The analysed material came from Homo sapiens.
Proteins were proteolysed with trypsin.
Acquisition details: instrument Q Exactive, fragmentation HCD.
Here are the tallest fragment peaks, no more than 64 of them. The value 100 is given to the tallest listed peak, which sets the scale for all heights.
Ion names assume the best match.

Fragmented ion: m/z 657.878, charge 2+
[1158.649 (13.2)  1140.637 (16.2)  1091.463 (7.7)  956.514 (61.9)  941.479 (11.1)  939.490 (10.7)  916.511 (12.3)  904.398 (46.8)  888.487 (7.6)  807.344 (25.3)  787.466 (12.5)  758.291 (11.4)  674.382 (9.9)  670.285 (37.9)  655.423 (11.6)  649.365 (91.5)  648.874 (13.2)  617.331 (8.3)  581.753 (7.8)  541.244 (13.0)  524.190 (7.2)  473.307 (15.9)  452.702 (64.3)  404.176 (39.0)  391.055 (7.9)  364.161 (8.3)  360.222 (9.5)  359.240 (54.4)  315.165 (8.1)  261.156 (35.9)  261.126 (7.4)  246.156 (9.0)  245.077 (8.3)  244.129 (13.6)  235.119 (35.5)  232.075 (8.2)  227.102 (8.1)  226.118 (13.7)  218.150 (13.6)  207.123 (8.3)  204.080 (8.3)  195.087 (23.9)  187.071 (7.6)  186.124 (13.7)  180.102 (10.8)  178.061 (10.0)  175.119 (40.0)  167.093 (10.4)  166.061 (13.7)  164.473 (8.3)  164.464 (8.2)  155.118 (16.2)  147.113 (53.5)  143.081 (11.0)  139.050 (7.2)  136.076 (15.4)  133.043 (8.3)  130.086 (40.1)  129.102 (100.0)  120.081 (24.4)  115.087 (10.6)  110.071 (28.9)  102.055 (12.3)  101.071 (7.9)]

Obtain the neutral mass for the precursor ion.
With 1.00728 as the proton mass, (m/z − 1.00728) × 2 = 1313.741 Da.

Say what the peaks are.
  175.12 y1 +R
  246.16 y2 +A
  359.24 y3 +L
  674.38 y6 +LSD
  1158.65 y10
  956.51 b8
  1140.64 b10 +LA
  939.49 b8-NH3
  648.87 precursor-H2O^2
  649.37 precursor-NH3^2
  102.06 E immonium

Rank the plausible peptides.
RINKELSDLAR
Confidence: 0.99